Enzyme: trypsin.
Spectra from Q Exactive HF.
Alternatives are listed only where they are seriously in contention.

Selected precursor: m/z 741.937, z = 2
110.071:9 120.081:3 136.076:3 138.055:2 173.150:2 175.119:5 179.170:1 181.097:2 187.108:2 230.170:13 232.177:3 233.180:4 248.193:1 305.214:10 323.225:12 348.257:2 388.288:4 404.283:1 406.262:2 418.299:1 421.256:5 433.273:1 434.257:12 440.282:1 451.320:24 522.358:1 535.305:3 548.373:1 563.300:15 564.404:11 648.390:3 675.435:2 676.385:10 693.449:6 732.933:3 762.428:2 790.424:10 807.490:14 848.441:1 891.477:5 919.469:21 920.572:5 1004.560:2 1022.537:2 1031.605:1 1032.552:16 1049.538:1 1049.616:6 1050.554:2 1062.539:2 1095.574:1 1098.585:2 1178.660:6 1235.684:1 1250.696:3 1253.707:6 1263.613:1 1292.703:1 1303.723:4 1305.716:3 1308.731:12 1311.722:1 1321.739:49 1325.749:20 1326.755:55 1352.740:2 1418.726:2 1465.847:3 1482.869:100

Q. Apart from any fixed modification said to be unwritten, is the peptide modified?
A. Yes. Mods: a TMTpro tag on the N-terminus and a TMTpro tag on K7.

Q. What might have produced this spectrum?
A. (+304.21)-EEINELK(+304.21), 0.99

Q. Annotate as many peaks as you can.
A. 451.320 y1 | 564.404 y2 | 693.449 y3 | 807.490 y4 | 920.572 y5 | 1049.616 y6 | 434.257 b1 | 563.300 b2 | 676.385 b3 | 790.424 b4 | 919.469 b5 | 1032.552 b6 | 675.435 y3-H2O | 1031.605 y6-H2O | 406.262 a1 | 535.305 a2 | 648.390 a3 | 762.428 a4 | 891.477 a5 | 1004.560 a6 | 732.933 prec-H2O²⁺ | 1482.869 prec | 305.214 cleaved tag
Another precursor seems to contribute: (+304.21)-ENQTAVDVFR, 2+, precursor 741.90. Ions: 175.119 y1 | 421.256 y3 | 848.441 b5 | 1049.538 y9 | 1062.539 b7